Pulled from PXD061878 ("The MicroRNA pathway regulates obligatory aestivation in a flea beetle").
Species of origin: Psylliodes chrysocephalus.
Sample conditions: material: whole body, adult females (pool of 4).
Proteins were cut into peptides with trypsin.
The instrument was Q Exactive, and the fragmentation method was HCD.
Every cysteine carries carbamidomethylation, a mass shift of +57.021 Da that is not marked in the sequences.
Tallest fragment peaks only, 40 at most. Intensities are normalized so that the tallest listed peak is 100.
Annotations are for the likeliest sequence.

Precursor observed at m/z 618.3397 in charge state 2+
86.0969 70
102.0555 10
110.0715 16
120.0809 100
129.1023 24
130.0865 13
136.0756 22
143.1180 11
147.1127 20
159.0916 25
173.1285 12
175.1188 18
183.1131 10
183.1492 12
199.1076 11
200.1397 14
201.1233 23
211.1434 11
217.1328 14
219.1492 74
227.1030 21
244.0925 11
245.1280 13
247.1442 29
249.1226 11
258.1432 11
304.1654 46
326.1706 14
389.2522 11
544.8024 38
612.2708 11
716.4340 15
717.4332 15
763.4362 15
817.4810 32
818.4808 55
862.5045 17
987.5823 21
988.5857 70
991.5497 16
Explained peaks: imm(F) = 120.0809, imm(L/I) = 86.0969, y9^2 = 544.8024, y1-H2O = 129.1023, y1 = 147.1127, y7 = 862.5045, y8 = 991.5497, y6 = 763.4362, int. PEV = 326.1706, a2 = 217.1328, b2 = 245.1280, y1-NH3 = 130.0865, y2-NH3 = 258.1432, imm(E) = 102.0555
Ranking:
#1 FPEVIDFIQK - 99%
PTMs: none
Elemental formula: C60H90N12O16
Calculated monoisotopic mass: 1234.6598 Da
Mass error: +4.1 ppm
Intensity explained: 38%
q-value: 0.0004
Source protein: GPN-loop GTPase (PSYICH_LOCUS12470, A0A9P0CZA5)
Location: 94-103
Observed mass: 1234.665 Da
Probable second peptide in the scan: VFGITTLDIVR, 2+, precursor 617.36. Ions: y1 = 175.1188, b2 = 247.1442, b3 = 304.1654, y6 = 716.4340, y7 = 817.4810, y9 = 987.5823